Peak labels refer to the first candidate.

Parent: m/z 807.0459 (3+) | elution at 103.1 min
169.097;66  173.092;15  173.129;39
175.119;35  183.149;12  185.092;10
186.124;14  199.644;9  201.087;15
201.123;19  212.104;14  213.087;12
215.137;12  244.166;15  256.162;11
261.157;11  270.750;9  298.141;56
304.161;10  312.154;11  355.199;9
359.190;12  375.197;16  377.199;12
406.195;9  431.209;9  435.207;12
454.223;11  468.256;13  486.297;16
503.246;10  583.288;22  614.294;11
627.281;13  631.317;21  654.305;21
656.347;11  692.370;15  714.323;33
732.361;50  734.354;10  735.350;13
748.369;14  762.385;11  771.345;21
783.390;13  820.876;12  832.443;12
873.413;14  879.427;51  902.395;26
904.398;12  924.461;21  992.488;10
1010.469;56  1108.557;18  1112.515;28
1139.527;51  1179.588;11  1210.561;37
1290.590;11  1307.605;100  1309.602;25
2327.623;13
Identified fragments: y1 175.119 | y2 304.161 | y3 375.197 | y5 631.317 | y6 732.361 | y7 879.427 | y8 1010.469 | y9 1139.527 | y10 1210.561 | y11 1307.605 | y11²⁺ 654.305 | b7 771.345 | b8 902.395 | b10 1112.515 | y5-NH3 614.294 | y7-H2O²⁺ 431.209 | y11-NH3 1290.590 | y15-H2O²⁺ 873.413 | int. PA 169.097 | int. AE-CO 173.092 | int. AE 201.087 | int. PN 212.104 | int. PAE 298.141 | int. PNAK[Carbamidomethyl] 468.256 | int. PNAK[Carbamidomethyl]DM 714.323
Best candidate: GMPNAK[Carbamidomethyl]DMPIPAEMFTQQAER
Estimated confidence: 45%
Also possible: [Carbamidomethyl]-GMPNAKDMPIPAEMFTQQAER - 20%
Too few site-determining ions to place the modification firmly.
Precursor neutral mass: 2418.116 Da

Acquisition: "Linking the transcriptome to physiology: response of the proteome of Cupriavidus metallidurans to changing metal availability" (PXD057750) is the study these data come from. Taxon: Cupriavidus metallidurans CH34. Recorded for this sample: medium: Tris-buffered mineral salt medium with sodium gluconate. The protein sample was treated with trypsin for digestion. Instrument: Orbitrap Exploris 480; fragmentation: HCD.